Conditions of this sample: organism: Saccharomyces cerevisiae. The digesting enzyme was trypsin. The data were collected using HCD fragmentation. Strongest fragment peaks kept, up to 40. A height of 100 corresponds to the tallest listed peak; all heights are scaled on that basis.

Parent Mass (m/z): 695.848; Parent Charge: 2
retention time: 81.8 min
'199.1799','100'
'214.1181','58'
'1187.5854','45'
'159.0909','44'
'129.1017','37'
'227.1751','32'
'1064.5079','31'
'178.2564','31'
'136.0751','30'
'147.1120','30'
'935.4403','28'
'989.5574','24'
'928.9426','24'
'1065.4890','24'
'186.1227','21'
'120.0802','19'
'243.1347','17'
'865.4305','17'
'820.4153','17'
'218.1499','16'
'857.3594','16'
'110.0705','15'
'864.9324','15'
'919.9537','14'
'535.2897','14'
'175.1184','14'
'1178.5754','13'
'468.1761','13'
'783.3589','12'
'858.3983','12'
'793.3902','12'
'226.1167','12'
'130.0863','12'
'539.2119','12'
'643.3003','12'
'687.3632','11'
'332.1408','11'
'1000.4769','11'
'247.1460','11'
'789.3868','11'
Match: VNIEDGLDGAIM[Oxidation]K
Conf.: confident, 99%
Also possible: none in contention
Explained intensity: 28%
Backbone bonds with an ion: 6 of 12
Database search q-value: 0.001
Order not shown by the fragments: V1-N2, G6-D8, G9-M12
Peak identities: 147.1120 y1, 535.2897 y5, 820.4153 y8, 935.4403 y9, 1064.5079 y10, 214.1181 b2, 129.1017 y1-H2O, 130.0863 y1-NH3, 186.1227 a2